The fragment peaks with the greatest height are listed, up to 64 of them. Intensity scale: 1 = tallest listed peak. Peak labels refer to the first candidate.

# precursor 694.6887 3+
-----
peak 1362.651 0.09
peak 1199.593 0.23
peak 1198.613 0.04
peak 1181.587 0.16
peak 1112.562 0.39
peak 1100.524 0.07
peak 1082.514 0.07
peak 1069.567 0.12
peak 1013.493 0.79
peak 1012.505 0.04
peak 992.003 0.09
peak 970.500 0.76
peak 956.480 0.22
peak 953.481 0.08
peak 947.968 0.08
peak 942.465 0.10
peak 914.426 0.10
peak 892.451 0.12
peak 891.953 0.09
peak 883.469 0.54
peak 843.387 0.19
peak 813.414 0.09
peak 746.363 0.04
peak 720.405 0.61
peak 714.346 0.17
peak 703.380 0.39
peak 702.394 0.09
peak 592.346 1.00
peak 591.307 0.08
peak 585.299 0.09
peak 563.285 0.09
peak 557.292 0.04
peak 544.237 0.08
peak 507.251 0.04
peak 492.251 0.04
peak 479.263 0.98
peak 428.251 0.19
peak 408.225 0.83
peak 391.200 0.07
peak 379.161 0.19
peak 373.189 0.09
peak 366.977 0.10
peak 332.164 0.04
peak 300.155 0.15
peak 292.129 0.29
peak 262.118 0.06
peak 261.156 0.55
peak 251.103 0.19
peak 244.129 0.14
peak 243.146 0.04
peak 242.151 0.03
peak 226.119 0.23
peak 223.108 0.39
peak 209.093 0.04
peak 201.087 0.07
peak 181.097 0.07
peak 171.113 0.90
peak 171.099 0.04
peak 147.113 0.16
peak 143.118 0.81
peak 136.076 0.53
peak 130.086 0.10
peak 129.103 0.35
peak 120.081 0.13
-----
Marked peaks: y1 at 147.113, y2 at 261.156, y3 at 408.225, y4 at 479.263, y5 at 592.346, y6 at 720.405, y7 at 883.469, y8 at 970.500, y9 at 1069.567, y10 at 1198.613, y15 2+ at 891.953, y16 2+ at 956.480, y17 2+ at 992.003, b2 at 171.113, b3 at 300.155, b9 at 1013.493, b9 2+ at 507.251, b10 at 1112.562, b11 at 1199.593, b12 at 1362.651, y1-H2O at 129.103, y1-NH3 at 130.086, y2-H2O at 243.146, y2-NH3 at 244.129, y3-NH3 at 391.200, y6-NH3 at 703.380, y8-NH3 at 953.481, y16-NH3 2+ at 947.968, b11-H2O at 1181.587, a2 at 143.118, AQ(+0.98) internal at 201.087, SY-CO internal at 223.108, QL internal at 242.151, SY internal at 251.103, FN internal at 262.118, YQ internal at 292.129, SYQ internal at 379.161, REEE internal at 544.237, F immonium at 120.081, Y immonium at 136.076, y15 2+ M+1 at 892.451
Match: VAQ(+0.98)GIREEEVSYQLAFNK
Confidence in the match: high
PTMs: deamidation on Q3 | Calculated mass: 2081.0429 Da | Intensity explained: 86% | Cleavages seen: 13 of 17 | Protein match: Exocyst complex component 1 (EXOC1, Q9NV70) | Residues: 789-806 | Neutral mass: 2081.044 Da | Order not shown by the fragments: G4-E8

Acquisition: The sample was obtained from Homo sapiens. Protease used: trypsin. These are HCD spectra.